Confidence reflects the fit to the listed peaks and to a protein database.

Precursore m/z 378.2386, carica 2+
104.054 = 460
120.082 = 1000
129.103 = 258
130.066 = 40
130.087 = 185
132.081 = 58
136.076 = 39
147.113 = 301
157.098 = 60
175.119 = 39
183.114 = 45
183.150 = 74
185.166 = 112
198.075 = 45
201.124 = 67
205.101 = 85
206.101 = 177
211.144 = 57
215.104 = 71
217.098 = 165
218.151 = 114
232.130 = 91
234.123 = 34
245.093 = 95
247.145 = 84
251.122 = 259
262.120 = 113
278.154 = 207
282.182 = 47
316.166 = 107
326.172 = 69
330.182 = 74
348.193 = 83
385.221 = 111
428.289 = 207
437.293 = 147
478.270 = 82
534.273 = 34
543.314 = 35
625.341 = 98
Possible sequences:
1. VLDPLAK 98%
Modified residues: none; Molecular formula: C35H62N8O10; Calculated monoisotopic mass: 754.4589 Da; Precursor mass error: +5.0 ppm; Bond coverage: 4 of 6; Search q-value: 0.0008; Protein: DUF5723 domain-containing protein (TPHV1_60064, A0A0B7H2A9); Position in protein: 382-388; Neutral mass: 754.463 Da
Peaks accounted for:
* 147.113 = y1
* 218.151 = y2
* 428.289 = y4
* 543.314 = y5
* 129.103 = y1-H2O
* 130.087 = y1-NH3
* 201.124 = y2-NH3
* 185.166 = a2

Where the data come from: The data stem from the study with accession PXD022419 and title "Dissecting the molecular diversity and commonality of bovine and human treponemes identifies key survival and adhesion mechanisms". Peptides were generated by digestion with trypsin. Analysis was carried out on Q Exactive.